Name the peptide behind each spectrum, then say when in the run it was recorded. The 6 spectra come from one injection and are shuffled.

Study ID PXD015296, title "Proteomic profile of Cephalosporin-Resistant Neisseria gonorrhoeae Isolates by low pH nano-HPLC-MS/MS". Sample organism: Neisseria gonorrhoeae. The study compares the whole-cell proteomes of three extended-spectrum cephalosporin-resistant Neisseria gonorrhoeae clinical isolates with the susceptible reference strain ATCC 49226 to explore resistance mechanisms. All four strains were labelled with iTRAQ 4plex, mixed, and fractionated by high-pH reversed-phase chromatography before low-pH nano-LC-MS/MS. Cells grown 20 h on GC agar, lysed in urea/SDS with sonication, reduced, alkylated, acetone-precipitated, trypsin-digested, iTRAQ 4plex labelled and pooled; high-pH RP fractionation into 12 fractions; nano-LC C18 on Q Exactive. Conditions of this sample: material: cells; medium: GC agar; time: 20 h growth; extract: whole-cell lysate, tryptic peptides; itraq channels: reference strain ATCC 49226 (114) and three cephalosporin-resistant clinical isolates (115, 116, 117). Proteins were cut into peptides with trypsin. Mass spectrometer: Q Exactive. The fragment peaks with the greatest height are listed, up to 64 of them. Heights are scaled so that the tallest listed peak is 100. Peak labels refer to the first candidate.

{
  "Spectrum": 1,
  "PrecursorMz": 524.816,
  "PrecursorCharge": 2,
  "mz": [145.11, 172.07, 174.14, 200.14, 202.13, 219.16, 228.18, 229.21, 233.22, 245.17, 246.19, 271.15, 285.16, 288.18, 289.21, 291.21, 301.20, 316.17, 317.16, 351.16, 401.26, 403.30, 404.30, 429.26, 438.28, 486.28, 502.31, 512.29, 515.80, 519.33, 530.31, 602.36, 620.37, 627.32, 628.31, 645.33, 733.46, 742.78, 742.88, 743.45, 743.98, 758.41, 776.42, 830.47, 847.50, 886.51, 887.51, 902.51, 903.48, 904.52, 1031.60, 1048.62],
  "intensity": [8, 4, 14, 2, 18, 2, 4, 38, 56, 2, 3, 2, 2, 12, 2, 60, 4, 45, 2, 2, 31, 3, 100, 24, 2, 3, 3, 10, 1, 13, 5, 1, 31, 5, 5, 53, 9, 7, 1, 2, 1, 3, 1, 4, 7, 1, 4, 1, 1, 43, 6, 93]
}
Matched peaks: 145.11: whole tag; 174.14: a1; 202.13: b1; 288.18: a2; 291.21: y1; 316.17: b2; 401.26: a3; 404.30: y2; 429.26: b3; 512.29: b4-H2O; 519.33: y3; 530.31: b4; 602.36: y4-H2O; 620.37: y4; 627.32: b5-H2O; 628.31: b5-NH3; 645.33: b5; 733.46: y5; 758.41: b6; 830.47: y6-NH3; 847.50: y6; 1048.62: precursor
Rank 1: [iTRAQ4plex]-GNITDIK[iTRAQ4plex] 0.99
RT (min): 33.1

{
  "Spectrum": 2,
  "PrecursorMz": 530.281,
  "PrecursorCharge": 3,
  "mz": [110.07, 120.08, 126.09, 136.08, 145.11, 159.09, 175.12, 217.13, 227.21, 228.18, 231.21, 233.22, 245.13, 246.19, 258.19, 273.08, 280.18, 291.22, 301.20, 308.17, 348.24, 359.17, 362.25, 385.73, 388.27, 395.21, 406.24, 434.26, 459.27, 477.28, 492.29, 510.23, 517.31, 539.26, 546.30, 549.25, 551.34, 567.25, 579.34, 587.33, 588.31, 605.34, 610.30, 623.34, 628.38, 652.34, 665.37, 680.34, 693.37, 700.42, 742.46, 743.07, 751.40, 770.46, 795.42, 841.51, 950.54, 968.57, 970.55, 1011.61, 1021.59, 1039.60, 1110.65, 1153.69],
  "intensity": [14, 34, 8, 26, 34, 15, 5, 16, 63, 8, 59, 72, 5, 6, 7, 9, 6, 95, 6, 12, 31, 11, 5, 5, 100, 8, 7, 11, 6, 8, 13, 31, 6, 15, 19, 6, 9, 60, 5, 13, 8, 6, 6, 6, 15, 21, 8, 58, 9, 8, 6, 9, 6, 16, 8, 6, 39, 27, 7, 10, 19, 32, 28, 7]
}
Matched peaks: 120.08: immonium F; 136.08: immonium Y; 145.11: whole tag; 280.18: a1; 291.22: y1; 308.17: b1; 359.17: internal PFN; 388.27: y2; 395.21: b2; 510.23: b3; 539.26: a4; 549.25: b4-H2O; 551.34: y3; 567.25: b4; 652.34: a5; 665.37: y4; 680.34: b5; 795.42: y5-NH3
Rank 1: [iTRAQ4plex]-YSN[Deamidated]GLPFNYPK[iTRAQ4plex] 0.99
RT (min): 65.8

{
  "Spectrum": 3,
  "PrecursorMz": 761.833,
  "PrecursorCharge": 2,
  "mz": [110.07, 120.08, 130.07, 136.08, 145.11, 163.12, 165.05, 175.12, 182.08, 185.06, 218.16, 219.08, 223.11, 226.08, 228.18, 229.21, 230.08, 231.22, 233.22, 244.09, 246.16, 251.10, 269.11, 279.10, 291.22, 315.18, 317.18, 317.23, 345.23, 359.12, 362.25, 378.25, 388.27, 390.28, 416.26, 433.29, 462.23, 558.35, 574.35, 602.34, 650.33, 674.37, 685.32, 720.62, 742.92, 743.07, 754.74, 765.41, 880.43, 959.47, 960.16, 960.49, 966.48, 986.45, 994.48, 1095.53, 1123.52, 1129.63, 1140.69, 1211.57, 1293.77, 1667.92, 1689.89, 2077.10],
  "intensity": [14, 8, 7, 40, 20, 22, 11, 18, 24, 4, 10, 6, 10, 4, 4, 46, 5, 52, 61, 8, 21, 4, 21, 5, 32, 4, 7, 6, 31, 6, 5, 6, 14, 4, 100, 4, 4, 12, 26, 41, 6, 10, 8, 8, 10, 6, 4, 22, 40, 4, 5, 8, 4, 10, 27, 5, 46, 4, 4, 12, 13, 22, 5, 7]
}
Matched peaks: 136.08: immonium Y; 145.11: whole tag; 182.08: y1; 218.16: a1; 219.08: internal MS; 226.08: internal NE-H2O; 230.08: internal DN; 244.09: internal NE; 246.16: b1; 251.10: y2-H2O; 269.11: y2; 279.10: internal YD; 317.23: a2; 345.23: b2; 359.12: internal DNE; 388.27: a3; 416.26: b3; 574.35: a4; 602.34: b4; 765.41: b5; 880.43: b6; 966.48: a7; 994.48: b7; 1123.52: b8
Rank 1: [iTRAQ4plex]-TVAWYDNEMSY 0.99
RT (min): 80.5

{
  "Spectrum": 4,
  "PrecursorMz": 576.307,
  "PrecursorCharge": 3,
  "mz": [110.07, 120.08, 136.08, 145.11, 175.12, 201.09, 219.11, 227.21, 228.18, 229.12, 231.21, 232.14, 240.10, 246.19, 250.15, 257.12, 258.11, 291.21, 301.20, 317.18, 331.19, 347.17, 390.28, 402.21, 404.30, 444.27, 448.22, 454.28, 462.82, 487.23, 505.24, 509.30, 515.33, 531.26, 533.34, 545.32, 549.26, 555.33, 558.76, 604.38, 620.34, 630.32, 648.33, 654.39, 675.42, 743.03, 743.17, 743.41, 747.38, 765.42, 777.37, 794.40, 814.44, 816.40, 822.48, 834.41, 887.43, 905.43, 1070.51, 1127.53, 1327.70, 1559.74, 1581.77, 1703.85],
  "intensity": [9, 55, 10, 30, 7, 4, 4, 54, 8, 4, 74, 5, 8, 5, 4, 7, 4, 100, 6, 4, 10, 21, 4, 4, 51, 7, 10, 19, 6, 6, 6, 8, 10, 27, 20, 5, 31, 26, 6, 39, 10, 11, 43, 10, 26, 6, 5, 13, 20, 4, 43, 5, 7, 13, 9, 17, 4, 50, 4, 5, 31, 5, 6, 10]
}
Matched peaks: 120.08: immonium F; 145.11: whole tag; 201.09: internal AE; 219.11: internal FA; 229.12: internal VE; 232.14: b1; 240.10: internal EQ-H2O; 258.11: internal EQ; 291.21: y1; 347.17: b2; 404.30: y2; 448.22: b3; 515.33: y3-H2O; 531.26: b4-H2O; 533.34: y3; 549.26: b4; 604.38: y4; 620.34: a5; 630.32: b5-H2O; 648.33: b5; 675.42: y5; 777.37: b6; 822.48: y6; 887.43: b7-H2O; 905.43: b7
Rank 1: [iTRAQ4plex]-SN[Deamidated]TTVEQFAAELK[iTRAQ4plex] 0.99
RT (min): 74.9

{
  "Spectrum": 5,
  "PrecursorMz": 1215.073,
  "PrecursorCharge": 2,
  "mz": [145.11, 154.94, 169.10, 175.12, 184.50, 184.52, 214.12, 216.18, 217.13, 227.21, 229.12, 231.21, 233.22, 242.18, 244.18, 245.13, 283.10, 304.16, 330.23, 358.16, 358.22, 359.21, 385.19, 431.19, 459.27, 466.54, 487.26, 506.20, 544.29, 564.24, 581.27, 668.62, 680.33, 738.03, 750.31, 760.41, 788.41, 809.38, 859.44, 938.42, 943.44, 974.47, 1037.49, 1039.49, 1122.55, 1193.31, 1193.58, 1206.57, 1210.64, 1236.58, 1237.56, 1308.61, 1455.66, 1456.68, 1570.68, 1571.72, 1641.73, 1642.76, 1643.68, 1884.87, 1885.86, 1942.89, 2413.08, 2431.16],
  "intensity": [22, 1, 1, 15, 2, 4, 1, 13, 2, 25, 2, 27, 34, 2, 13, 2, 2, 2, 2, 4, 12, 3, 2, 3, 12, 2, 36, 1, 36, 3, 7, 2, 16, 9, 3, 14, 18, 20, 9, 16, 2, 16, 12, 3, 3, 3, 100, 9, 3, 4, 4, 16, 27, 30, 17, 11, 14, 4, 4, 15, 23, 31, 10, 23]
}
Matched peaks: 145.11: whole tag; 175.12: y1; 214.12: internal VN; 216.18: a1; 217.13: internal PF-CO; 229.12: internal VE; 244.18: b1; 245.13: internal PF; 304.16: y2; 330.23: a2; 358.16: internal VEE; 358.22: b2; 431.19: internal EGPF; 459.27: a3; 487.26: b3; 544.29: b4; 564.24: y4-NH3; 581.27: y4; 680.33: y5; 760.41: a6; 788.41: b6; 809.38: y6; 859.44: b7; 938.42: y7; 943.44: y16^2+; 974.47: b8; 1037.49: y8; 1193.58: y10; 1206.57: precursor-NH3^2+; 1308.61: y11; 1455.66: y12; 1641.73: y14; 1885.86: y16; 1942.89: y17
Rank 1: [iTRAQ4plex]-VNEGPFADFN[Deamidated]GVVEEVNYER 0.99
RT (min): 93.7

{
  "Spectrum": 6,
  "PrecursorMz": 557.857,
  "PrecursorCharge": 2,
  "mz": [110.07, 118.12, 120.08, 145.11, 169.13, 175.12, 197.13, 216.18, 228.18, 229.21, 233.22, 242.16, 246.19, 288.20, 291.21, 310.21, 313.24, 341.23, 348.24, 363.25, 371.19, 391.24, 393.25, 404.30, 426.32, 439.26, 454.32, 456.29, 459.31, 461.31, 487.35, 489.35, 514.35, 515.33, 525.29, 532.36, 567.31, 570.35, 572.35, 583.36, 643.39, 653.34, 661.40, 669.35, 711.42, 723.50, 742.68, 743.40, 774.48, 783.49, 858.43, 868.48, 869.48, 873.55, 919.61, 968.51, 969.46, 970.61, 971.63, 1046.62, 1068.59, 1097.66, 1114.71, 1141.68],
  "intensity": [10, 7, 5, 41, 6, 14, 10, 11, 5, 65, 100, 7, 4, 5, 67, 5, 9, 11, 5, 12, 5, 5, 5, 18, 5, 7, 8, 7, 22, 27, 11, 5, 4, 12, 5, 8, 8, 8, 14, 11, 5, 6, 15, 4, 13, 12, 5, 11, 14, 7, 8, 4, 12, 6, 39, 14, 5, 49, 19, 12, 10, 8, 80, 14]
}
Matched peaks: 145.11: whole tag; 242.16: b1; 291.21: y1; 313.24: a2; 341.23: b2; 371.19: internal IEQ; 404.30: y2; 426.32: a3; 454.32: b3; 514.35: y3-H2O; 515.33: y3-NH3; 532.36: y3; 583.36: b4; 643.39: y4-H2O; 661.40: y4; 711.42: b5; 774.48: y5; 873.55: y6; 1114.71: precursor
Rank 1: [iTRAQ4plex]-PVIEQIK[iTRAQ4plex] 0.99
RT (min): 39.3